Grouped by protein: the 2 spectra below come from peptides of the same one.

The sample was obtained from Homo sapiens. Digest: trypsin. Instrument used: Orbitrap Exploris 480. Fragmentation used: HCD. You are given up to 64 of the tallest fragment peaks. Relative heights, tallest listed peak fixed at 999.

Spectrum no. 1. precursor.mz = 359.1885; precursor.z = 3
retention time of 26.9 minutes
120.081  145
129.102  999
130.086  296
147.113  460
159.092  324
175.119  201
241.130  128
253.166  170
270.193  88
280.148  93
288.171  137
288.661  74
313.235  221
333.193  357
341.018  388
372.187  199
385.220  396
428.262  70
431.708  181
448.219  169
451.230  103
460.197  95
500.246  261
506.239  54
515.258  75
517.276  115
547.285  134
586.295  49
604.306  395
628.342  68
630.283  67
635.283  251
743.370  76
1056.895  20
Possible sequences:
  IRDDKDWK, 99%
Identified fragments: 129.102 (y1-H2O); 130.086 (y1-NH3); 147.113 (y1); 159.092 (imm(W)); 253.166 (b2-NH3); 270.193 (b2); 280.148 (y4-NH3 2+); 288.661 (y4 2+); 333.193 (y2); 372.187 (b6 2+); 385.220 (b3); 448.219 (y3); 500.246 (b4); 515.258 (int RDDK); 628.342 (b5); 743.370 (b6)

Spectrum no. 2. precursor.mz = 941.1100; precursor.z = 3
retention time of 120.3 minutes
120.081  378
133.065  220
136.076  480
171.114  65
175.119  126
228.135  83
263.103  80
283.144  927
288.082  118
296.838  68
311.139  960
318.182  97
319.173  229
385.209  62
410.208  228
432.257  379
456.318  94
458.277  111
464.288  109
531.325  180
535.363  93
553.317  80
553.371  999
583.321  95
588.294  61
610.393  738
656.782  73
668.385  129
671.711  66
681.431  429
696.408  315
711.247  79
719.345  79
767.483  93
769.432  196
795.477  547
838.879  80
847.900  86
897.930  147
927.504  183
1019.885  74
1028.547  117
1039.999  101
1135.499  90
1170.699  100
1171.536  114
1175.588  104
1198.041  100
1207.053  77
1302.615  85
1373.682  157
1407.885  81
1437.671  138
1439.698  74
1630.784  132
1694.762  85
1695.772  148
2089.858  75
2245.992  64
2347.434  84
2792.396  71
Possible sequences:
  YFVAFDGDLVQEFDM(ox)TSATHVLGSR, 99%
Identified fragments: 120.081 (imm(F)); 136.076 (imm(Y)); 171.114 (int VA); 175.119 (y1); 228.135 (int VQ); 263.103 (int FD); 283.144 (a2); 288.082 (int DGD); 311.139 (b2); 318.182 (int FVA); 319.173 (y3); 385.209 (int GDLV); 410.208 (b3); 432.257 (y4); 531.325 (y5); 588.294 (y11 2+); 668.385 (y6); 719.345 (y13 2+); 769.432 (y7); 847.900 (y15 2+); 927.504 (y9); 1028.547 (y10); 1039.999 (y19 2+); 1175.588 (y11); 1198.041 (y22-NH3 2+); 1373.682 (y13-CH4SO); 1437.671 (y13); 1630.784 (y15-CH4SO)

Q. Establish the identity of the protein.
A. DNA ligase 3 (LIG3, P49916).

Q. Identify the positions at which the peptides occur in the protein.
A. IRDDKDWK (810-817), YFVAFDGDLVQEFDMTSATHVLGSR (958-982).

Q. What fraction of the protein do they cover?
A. Sequence coverage: 33/1009 residues, 3%.